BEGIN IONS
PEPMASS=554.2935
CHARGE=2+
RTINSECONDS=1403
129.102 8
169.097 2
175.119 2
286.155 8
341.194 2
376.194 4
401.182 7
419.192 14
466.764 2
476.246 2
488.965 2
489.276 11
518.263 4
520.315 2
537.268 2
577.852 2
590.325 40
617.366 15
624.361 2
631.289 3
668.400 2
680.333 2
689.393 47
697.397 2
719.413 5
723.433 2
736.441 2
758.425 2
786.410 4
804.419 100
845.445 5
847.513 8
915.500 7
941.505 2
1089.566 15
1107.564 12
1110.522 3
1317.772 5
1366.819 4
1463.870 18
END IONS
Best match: [Formyl]-FKDVTINSR 0.90
Elemental formula: C48H78N14O16
Cleavages seen: 7 of 8
Protein match: Photosystem II stability/assembly factor (CHLRE_06g273700v5, A0A2K3DNI1)
Protein's organism: Chlamydomonas reinhardtii
Order not shown by the fragments: N7-S8
Interpreted peaks: 175.119: y(1); 376.194: y(3); 489.276: y(4); 590.325: y(5); 689.393: y(6); 804.419: y(7); 466.764: y(8)^2; 419.192: b(3); 518.263: b(4); 786.410: y(7)-18; 286.155: b(2)-18; 401.182: b(3)-18

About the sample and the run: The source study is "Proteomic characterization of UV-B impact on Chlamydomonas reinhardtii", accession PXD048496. In terms of species, the sample is from Chlamydomonas reinhardtii. The protease used was trypsin. Spectra from Q Exactive HF.